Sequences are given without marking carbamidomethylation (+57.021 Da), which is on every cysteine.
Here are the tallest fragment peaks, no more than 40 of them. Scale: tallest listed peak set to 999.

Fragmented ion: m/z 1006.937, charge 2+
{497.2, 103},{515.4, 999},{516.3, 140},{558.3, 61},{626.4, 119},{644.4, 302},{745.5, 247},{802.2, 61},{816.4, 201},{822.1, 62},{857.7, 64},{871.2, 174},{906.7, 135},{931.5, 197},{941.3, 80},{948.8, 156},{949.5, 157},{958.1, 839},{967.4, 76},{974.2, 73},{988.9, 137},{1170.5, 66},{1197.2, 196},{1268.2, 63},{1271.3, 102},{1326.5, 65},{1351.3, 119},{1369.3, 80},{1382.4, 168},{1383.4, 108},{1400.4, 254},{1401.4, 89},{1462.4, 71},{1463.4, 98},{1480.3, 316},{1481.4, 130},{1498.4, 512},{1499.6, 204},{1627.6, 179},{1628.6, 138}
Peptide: SNALGDEDS[Phospho]LDATEPGLTK (prob. 99%)
Monoisotopic mass: 2011.8623 Da; Matched intensity: 76%; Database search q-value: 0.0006; Measured neutral mass: 2011.859 Da; Residues the ladder does not order: S1-N2, A3-L4, G5-D6, S9-L10, P15-K19
Interpreted peaks: y5-H2O 497.2 | y5 515.4 | y5 M+1 516.3 | b6 558.3 | y6-H2O 626.4 | y6 644.4 | y7 745.5 | b8 802.2 | y8 816.4 | y16-H3PO4^2+ 822.1 | y17-H3PO4^2+ 857.7 | y16^2+ or b9-H3PO4 871.2 | y17^2+ 906.7 | y9 931.5 | a9 941.3 | precursor-H3PO4^2+ 958.1 | b12-H3PO4 1170.5 | b11 1197.2 | y12 1326.5 | b13 1369.3 | b14-H3PO4 1400.4 | b14-H3PO4 M+1 1401.4 | b14 1498.4 | b14 M+1 1499.6 | y15 1627.6 | y15 M+1 1628.6

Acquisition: The sample was obtained from Arabidopsis thaliana. The sample: material: guard cell protoplasts; extract: phosphopeptides (HAMMOC enrichment). Enzyme used for proteolysis: trypsin. Instrument of acquisition: LTQ Orbitrap. The fragment scans are low resolution (about ±0.5 m/z).